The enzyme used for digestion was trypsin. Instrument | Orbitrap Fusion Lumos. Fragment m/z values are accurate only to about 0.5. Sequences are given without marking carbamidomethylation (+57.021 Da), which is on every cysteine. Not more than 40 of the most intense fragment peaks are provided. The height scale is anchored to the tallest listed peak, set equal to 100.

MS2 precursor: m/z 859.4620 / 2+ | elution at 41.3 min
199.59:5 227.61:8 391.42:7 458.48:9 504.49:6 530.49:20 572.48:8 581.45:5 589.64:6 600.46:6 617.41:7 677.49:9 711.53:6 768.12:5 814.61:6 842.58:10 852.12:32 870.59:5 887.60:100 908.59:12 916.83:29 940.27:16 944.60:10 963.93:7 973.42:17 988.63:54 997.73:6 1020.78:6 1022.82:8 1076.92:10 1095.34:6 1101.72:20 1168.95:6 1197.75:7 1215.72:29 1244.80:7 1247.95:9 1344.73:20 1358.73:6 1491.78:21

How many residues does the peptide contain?
Residue count: 14.

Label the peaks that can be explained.
y4 530.49
b5-NH3 600.46
b5 617.41
y5 677.49
b7-NH3 814.61
y7-NH3 870.59
y7 887.60
y8 988.63
y9 1101.72
y10-H2O 1197.75
y10 1215.72
y11 1344.73
y12 1491.78

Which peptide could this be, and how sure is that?
ILFENLTPLFPEER
Est. probability: 99%

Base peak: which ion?
The identity of the m/z 887.60 peak is y7: the last 7 residues (PLFPEER), charge 1+.

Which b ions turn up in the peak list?
b5.

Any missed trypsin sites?
No.

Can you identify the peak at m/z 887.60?
m/z 887.60 is assigned as y7, that is, the last 7 residues (PLFPEER), charge 1+.